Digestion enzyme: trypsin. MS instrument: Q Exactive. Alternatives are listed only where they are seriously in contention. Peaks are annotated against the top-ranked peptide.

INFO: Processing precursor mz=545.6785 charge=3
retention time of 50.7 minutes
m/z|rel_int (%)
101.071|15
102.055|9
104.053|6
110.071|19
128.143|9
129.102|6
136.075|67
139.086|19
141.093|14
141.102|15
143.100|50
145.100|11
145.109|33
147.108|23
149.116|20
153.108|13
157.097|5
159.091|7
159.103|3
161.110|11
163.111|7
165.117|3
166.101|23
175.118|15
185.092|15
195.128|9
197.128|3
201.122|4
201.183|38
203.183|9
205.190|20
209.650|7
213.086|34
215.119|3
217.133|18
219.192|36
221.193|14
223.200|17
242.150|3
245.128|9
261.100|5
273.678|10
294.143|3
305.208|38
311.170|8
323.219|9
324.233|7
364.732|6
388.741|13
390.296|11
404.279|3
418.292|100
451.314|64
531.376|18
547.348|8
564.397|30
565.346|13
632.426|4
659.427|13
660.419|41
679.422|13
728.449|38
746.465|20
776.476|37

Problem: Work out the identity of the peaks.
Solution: y1 at 451.314, y2 at 564.397, y3 at 679.422, y4 at 776.476, y4 2+ at 388.741, b1 at 418.292, b3 at 659.427, b4 at 746.465, b4-H2O at 728.449, a1 at 390.296, imm. Q at 101.071, cleaved tag at 305.208

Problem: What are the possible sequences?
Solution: (+304.21)-LQISIPDIK(+304.21)
Match probability: 0.99

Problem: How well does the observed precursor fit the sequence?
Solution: From the calculated m/z, 545.6815, an error of -5.6 ppm follows.

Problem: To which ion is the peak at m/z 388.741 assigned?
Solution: The peak at m/z 388.741 is y4 2+: the last 4 residues (PDIK), charge 2+.

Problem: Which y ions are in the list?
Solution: y1, y2, y3 and y4.

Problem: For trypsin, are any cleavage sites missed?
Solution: Missed sites: 0.